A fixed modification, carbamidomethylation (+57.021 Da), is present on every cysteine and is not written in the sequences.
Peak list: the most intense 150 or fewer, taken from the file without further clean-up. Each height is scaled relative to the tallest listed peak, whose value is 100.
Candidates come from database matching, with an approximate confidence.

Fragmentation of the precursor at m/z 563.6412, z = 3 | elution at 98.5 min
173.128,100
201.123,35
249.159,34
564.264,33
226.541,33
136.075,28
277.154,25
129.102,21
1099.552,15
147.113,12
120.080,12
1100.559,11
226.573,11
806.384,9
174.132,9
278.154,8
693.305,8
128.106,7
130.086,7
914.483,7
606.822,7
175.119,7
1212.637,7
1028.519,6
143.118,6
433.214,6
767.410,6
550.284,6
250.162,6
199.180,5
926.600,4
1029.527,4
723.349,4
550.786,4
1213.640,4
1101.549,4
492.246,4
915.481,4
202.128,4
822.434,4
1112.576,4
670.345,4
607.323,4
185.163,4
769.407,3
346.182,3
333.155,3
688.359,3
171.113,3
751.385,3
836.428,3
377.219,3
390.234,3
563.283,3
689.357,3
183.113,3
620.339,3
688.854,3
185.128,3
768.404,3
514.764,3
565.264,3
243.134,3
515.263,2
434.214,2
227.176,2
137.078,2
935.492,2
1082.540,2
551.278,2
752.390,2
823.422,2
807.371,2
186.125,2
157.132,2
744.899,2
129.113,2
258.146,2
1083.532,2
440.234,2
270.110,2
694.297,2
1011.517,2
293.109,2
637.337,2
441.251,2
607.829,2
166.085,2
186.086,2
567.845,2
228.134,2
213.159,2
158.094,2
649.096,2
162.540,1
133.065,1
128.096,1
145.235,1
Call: TVLYIANFFKDVMK
Probability: 99%
Next best: n/a
Mods: none; Formula: C81H125N17O20S; Monoisotopic mass: 1687.9008 Da; Error: +0.6 ppm; Intensity explained: 66%; Bonds covered: 12 of 13; From protein: Dipeptidyl aminopeptidase/acylaminoacyl peptidase (Ferpe_1527, H9UDK2); Order taken from the database: T1-V2
Annotation: 120.080 imm F | 129.102 y1-H2O+ | 130.086 y1-NH3+ | 136.075 imm Y | 137.078 imm Y isotope | 147.113 y1+ | 157.132 internal IA-CO | 158.094 internal AN-CO | 173.128 a2+ | 174.132 a2+ isotope | 183.113 b2-H2O+ | 185.128 internal IA | 185.163 internal VL-CO | 186.086 internal AN | 201.123 b2+ | 202.128 b2+ isotope | 213.159 internal VL | 249.159 internal LY-CO | 250.162 internal LY-CO isotope | 277.154 internal LY | 278.154 y2+ | 333.155 internal ANF | 377.219 y3+ | 390.234 internal LYI | 492.246 y4+ | 514.764 y8++ | 515.263 y8++ isotope | 550.284 y9++ | 550.786 y9++ isotope | 606.822 y10++ | 607.323 y10++ isotope | 607.829 y10++ 2nd isotope | 620.339 y5+ | 688.359 y11++ | 688.854 y11++ isotope | 689.357 y11++ 2nd isotope | 744.899 y12++ | 767.410 y6+ | 914.483 y7+ | 915.481 y7+ isotope | 1028.519 y8+ | 1029.527 y8+ isotope | 1082.540 y9-NH3+ | 1099.552 y9+ | 1100.559 y9+ isotope | 1212.637 y10+ | 1213.640 y10+ isotope
Apparently also in the isolation window: LLGDGVDVLLEMSGNR, charge 3, m/z 563.29; its peaks: 175.119 y1+ | 227.176 b2+ | 346.182 y3+ | 433.214 y4+ | 769.407 b8+ | 806.384 y7+

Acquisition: Species of origin: Fervidobacterium pennivorans DSM 9078. Sample conditions: strain: DSM 9078; genome: CP003260. Protease for the digest: trypsin. Spectra were acquired on Orbitrap Exploris 480.